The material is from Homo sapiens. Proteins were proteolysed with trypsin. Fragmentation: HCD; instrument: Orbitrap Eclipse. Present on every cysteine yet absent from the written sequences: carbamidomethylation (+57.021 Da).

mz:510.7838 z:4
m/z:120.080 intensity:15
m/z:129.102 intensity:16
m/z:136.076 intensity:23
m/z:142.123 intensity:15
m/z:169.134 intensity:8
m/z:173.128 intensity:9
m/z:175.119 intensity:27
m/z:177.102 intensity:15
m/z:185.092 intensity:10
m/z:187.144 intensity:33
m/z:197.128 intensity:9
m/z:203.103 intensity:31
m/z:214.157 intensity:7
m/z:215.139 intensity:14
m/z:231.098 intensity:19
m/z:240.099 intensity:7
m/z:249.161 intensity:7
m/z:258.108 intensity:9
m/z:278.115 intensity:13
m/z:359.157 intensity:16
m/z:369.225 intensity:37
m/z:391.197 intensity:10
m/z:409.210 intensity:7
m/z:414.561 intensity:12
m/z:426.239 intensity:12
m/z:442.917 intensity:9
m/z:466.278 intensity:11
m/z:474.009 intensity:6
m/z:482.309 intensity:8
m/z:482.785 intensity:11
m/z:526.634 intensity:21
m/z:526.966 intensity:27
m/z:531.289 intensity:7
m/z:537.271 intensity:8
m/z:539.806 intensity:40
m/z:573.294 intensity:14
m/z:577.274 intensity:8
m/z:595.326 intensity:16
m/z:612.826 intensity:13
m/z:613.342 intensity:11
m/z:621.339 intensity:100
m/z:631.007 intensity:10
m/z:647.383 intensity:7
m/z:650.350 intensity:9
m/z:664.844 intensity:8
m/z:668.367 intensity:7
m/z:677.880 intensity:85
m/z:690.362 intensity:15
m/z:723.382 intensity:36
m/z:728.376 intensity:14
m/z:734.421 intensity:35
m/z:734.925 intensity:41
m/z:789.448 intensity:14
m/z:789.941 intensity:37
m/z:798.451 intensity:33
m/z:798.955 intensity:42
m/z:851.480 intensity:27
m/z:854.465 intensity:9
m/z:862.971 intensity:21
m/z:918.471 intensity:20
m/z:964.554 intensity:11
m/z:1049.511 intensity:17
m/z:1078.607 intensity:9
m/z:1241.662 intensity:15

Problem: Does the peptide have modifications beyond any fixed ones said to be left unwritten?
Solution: No.

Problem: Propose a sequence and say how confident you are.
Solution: LTTEQILYNIKQEYKR
Est. probability: 99%
Could also be: nothing close

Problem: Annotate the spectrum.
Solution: imm(Y) 136.076, y1 175.119, int. TT-H2O 185.092, a2 187.144, b2-H2O 197.128, int. TT 203.103, b2 215.139, int. TE 231.098, int. EQ-H2O 240.099, int. EQ 258.108, int. YN 278.115, int. TEQ 359.157, int. LYN 391.197, y9^3+ 414.561, y6^2+ 426.239, y3 466.278, y7^2+ 482.785, y8-NH3^2+ 531.289, y8^2+ 539.806, b5 573.294, y4 595.326, y9-NH3^2+ 612.826, y9^2+ 621.339, b6-H2O 668.367, y10^2+ 677.880, y5 723.382, y11^2+ 734.421, y11^2+ M+1 734.925, y12-H2O^2+ 789.448, y12-NH3^2+ 789.941, y12^2+ 798.451, y12^2+ M+1 798.955, y6 851.480, y13-NH3^2+ 854.465, y13^2+ 862.971, y7 964.554, y8 1078.607, y9 1241.662